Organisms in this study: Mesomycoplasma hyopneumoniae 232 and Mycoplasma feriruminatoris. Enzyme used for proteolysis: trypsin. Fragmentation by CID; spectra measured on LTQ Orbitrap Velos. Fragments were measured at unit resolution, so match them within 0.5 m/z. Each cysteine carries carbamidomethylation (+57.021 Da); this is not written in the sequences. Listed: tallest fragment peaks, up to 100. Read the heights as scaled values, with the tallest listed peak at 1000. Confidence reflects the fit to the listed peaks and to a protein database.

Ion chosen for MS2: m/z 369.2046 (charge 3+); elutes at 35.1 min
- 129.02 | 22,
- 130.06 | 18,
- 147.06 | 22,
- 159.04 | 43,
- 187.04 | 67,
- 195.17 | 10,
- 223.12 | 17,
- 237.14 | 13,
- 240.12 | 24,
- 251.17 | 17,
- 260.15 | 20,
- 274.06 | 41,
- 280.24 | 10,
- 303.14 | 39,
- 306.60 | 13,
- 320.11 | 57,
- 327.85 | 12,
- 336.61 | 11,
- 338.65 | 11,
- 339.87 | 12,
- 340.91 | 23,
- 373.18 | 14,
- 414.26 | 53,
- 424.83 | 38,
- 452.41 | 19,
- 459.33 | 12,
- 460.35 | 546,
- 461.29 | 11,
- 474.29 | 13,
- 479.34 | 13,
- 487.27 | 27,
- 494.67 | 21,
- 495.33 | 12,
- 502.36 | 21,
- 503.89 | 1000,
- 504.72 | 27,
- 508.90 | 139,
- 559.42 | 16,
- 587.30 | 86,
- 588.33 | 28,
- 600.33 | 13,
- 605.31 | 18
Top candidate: VSADYRPGLK [99%]
Molecular formula: C49H80N14O15; Precursor error: -0.7 ppm; Source protein: Small ribosomal subunit protein uS9 (rpsI, Q5ZZN6); Protein's organism: Mesomycoplasma hyopneumoniae
Ions assigned: 129.02 (y1-H2O); 147.06 (y1); 187.04 (b2); 240.12 (b3-H2O); 414.26 (y4); 424.83 (y7++); 460.35 (y8++); 503.89 (y9++)